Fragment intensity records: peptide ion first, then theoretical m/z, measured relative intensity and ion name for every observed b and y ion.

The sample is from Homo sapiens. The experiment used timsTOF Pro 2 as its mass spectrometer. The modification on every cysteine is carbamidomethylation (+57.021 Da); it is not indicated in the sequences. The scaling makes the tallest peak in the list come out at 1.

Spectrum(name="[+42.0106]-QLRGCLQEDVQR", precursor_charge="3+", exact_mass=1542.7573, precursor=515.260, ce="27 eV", mz=[517.273, 646.315, 657.314, 770.398, 774.374, 887.458, 898.456], intensity=[0.27, 1.00, 0.28, 0.27, 0.37, 0.22, 0.15], annotation=["y4+", "y5+", "b5+", "b6+", "y6+", "y7+", "b7+"])

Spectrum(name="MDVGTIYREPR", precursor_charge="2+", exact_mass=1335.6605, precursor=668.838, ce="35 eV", mz=[247.075, 272.172, 346.143, 401.214, 403.165, 504.212, 557.315, 617.296, 720.379, 780.360, 934.510, 936.461, 991.532, 1065.503, 1090.600, 1205.627], intensity=[0.34, 1.00, 0.69, 0.28, 0.40, 0.07, 0.09, 0.35, 0.19, 0.30, 0.09, 0.16, 0.43, 0.68, 0.35, 0.51], annotation=["b2+", "y2+", "b3+", "y3+", "b4+", "b5+", "y4+", "b6+", "y5+", "b7+", "y7+", "b8+", "y8+", "b9+", "y9+", "y10+"])

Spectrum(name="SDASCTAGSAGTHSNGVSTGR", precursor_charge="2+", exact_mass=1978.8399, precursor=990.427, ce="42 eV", mz=[420.220, 837.304, 908.341, 1203.469, 1287.604, 1560.634], intensity=[0.62, 0.27, 0.56, 0.24, 1.00, 0.49], annotation=["y4+", "b9+", "b10+", "b13+", "y14+", "b17+"])

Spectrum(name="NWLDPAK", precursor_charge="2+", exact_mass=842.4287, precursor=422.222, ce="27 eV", mz=[301.130, 315.203, 414.214, 430.230, 529.241, 543.314], intensity=[0.33, 0.81, 0.87, 0.33, 0.36, 1.00], annotation=["b2+", "y3+", "b3+", "y4+", "b4+", "y5+"])

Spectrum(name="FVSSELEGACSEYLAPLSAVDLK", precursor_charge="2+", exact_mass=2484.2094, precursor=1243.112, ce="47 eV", mz=[375.224, 545.329, 632.361, 792.377, 842.498, 913.535, 1026.619, 1189.683, 1296.541, 1318.725, 1405.757, 1565.788, 1572.689, 1693.847], intensity=[0.42, 0.36, 0.56, 0.89, 0.70, 0.48, 0.83, 0.47, 0.19, 0.22, 0.38, 1.00, 0.77, 0.34], annotation=["y3+", "y5+", "y6+", "b7+", "y8+", "y9+", "y10+", "y11+", "b12+", "y12+", "y13+", "y14+", "b14+", "y16+"])

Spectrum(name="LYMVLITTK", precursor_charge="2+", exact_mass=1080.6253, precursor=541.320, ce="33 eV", mz=[277.155, 349.208, 462.292, 507.264, 575.376, 674.445, 805.485, 968.549], intensity=[0.57, 1.00, 0.46, 0.40, 0.83, 0.57, 0.94, 0.15], annotation=["b2+", "y3+", "y4+", "b4+", "y5+", "y6+", "y7+", "y8+"])